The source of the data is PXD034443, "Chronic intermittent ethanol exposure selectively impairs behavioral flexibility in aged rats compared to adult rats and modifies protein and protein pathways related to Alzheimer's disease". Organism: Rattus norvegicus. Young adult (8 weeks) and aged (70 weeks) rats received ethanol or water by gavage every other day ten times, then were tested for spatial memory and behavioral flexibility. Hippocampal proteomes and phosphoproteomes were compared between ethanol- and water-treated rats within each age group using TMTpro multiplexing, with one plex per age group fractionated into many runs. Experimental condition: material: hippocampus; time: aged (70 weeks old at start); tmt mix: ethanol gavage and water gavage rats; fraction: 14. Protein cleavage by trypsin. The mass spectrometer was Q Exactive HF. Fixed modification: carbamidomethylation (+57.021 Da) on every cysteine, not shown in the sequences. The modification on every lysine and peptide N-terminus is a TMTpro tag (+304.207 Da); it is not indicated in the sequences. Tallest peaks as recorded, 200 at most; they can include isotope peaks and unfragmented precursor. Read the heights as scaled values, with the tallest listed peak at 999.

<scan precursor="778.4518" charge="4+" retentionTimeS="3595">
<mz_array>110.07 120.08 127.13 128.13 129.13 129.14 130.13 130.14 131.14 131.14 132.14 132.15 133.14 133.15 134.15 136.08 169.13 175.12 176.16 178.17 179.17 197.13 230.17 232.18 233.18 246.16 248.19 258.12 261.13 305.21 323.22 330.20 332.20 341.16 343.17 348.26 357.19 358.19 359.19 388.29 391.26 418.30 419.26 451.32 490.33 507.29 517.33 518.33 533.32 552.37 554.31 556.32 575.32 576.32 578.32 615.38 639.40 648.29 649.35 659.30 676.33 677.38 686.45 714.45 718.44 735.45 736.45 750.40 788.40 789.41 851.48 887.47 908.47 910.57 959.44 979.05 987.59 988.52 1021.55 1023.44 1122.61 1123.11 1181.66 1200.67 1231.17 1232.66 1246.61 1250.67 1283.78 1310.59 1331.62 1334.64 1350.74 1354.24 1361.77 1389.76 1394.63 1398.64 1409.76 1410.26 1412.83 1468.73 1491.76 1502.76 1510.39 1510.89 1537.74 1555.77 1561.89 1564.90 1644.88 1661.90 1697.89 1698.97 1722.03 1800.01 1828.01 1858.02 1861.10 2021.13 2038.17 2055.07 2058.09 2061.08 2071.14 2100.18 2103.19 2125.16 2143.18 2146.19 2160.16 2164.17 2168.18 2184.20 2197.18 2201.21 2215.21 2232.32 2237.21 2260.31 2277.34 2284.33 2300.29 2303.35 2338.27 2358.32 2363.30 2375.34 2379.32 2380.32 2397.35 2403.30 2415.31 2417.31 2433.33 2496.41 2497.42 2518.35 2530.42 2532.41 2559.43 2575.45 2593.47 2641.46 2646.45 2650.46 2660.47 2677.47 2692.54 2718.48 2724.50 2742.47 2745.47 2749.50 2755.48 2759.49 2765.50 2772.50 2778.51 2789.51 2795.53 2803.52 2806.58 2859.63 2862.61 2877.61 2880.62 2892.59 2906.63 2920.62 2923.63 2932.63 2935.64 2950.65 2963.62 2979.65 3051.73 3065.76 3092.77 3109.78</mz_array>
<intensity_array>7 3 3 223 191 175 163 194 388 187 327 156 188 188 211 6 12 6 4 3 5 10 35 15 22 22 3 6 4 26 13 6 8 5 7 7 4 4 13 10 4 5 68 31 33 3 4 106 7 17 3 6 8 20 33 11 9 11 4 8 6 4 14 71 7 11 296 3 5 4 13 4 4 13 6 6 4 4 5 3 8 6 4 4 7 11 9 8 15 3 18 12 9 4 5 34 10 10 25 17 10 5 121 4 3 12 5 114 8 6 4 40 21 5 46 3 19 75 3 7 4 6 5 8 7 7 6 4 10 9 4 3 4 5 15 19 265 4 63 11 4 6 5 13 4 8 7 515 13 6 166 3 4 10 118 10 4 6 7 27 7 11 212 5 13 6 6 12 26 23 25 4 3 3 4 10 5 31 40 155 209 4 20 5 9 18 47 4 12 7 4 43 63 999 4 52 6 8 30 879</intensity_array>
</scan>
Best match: NVPVPVYCRPLVEKDPSTK
Reliability: confident, 99%
Close rivals: none found
PTMs: only the fixed ones; Calculated mass: 3109.7780 Da; Error: +0.0 ppm; Share of listed intensity explained: 51%; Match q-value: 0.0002; Species: Rattus norvegicus; Neutral mass: 3109.778 Da
Peak assignments: 451.32: y1 +K, 552.37: y2 +T, 639.40: y3 +S, 736.45: y4 +P, 851.48: y5 +D, 1283.78: y6 +K, 1412.83: y7 +E, 1722.03: y10 +PLV, 2038.17: y12 +CR, 2201.21: y13 +Y, 2300.29: y14 +V, 2397.35: y15 +P, 2496.41: y16 +V, 2593.47: y17 +P, 2692.54: y18 +V, 419.26: b1 +N, 518.33: b2 +V, 615.38: b3 +P, 714.45: b4 +V, 910.57: b6 +PV, 1389.76: b9 +YCR, 1698.97: b12 +PLV, 1828.01: b13 +E, 2260.31: b14 +K, 2375.34: b15 +D, 2559.43: b17 +PS, 2660.47: b18 +T, 718.44: y4-H2O, 1861.10: y11-NH3, 2021.13: y12-NH3, 2184.20: y13-NH3, 2379.32: y15-H2O, 2575.45: y17-H2O, 2358.32: b15-NH3, 391.26: a1, 490.33: a2, 686.45: a4, 1361.77: a9, 1800.01: a13, 2232.32: a14, 556.32: internal PVPVY, 677.38: internal EKD, 136.08: imm Y, 305.21: cleaved tag, 127.13: reporter, 128.13: reporter, 129.13: reporter, 129.14: reporter, 130.13: reporter, 130.14: reporter, 131.14: reporter, 131.14: reporter, 132.14: reporter, 132.15: reporter, 133.14: reporter, 133.15: reporter, 134.15: reporter, 2380.32: y15-H2O iso1, 2497.42: y16 iso1